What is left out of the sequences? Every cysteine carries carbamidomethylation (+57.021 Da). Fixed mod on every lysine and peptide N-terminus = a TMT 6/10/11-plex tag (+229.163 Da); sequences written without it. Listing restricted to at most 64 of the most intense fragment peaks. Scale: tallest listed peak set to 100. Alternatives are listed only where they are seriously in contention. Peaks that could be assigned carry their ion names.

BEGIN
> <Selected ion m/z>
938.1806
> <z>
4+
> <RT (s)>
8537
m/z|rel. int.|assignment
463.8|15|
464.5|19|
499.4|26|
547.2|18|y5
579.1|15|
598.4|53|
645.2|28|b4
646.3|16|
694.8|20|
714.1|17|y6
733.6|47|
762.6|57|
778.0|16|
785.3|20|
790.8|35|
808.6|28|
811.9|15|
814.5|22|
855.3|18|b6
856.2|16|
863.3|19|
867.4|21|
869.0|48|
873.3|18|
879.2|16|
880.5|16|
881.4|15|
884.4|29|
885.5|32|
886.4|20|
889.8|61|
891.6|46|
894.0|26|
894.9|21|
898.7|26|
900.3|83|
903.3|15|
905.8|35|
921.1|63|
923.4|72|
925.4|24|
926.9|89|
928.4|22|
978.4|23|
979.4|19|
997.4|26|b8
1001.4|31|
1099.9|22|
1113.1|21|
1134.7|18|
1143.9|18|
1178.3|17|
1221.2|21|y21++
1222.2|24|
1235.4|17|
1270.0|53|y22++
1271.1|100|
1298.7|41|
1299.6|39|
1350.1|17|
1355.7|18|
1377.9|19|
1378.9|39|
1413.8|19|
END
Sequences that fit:
  VSQTPIAAGTGPNFSLSDLESSSYYSM[Oxidation]S[Phospho]PGAM[Oxidation]R (0.60)
  VSQTPIAAGTGPNFSLSDLESSSYYS[Phospho]M[Oxidation]SPGAM[Oxidation]R (0.05)
Precursor neutral mass: 3748.693 Da

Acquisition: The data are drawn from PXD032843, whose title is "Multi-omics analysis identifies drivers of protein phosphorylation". The sample was taken from Mus musculus. Conditions of this sample: strain: Collaborative Cross strains (mixed in multiplex); material: liver; treatment: fasted 6 hours; extract: Fe-NTA phosphopeptide enrichment; multiplexed samples: male and female mice of 58 Collaborative Cross strains plus pooled reference. Digestion enzyme: trypsin. Fragmented by CID. MS2 resolution: low (0.5 m/z tolerance).